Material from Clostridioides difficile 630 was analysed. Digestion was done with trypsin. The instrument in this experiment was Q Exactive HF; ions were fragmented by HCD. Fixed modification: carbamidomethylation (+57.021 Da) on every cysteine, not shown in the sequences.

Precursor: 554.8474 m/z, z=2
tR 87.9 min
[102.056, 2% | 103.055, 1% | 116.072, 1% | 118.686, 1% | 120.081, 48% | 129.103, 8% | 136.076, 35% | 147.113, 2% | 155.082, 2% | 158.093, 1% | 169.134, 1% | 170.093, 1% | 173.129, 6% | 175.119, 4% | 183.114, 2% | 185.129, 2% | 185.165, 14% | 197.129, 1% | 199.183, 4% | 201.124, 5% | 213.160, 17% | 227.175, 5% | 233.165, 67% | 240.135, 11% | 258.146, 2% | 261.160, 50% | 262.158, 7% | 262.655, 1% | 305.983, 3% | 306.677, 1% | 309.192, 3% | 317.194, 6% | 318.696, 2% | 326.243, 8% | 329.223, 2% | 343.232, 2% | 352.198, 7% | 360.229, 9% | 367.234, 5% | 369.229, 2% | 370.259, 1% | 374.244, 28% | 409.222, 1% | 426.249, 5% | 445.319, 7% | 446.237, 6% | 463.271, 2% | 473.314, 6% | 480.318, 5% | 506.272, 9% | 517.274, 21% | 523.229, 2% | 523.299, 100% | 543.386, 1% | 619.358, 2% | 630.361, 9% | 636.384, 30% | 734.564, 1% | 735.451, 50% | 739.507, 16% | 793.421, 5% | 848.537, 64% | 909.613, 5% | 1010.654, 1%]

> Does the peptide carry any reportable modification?
No.

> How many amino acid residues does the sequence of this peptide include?
The peptide has 10 residues.

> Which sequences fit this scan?
FIIVLPGPPR
How sure: high, 99%

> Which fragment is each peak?
175.12 is y1 +R, 369.23 is y3 +PP, 426.25 is y4 +G, 523.30 is y5 +P, 636.38 is y6 +L, 318.70 is y6²⁺, 735.45 is y7 +V, 848.54 is y8 +I, 261.16 is b2 +FI, 374.24 is b3 +I, 473.31 is b4 +V, 158.09 is y1-NH3, 352.20 is y3-NH3, 409.22 is y4-NH3, 506.27 is y5-NH3, 619.36 is y6-NH3, 233.17 is a2, 445.32 is a4, 155.08 is PG internal, 185.17 is IV-CO internal, 199.18 is II-CO internal, 213.16 is IV internal, 227.18 is II internal, 326.24 is IIV internal, 367.23 is VLPG internal, 120.08 is immonium F

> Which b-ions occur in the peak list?
b2, b3 and b4.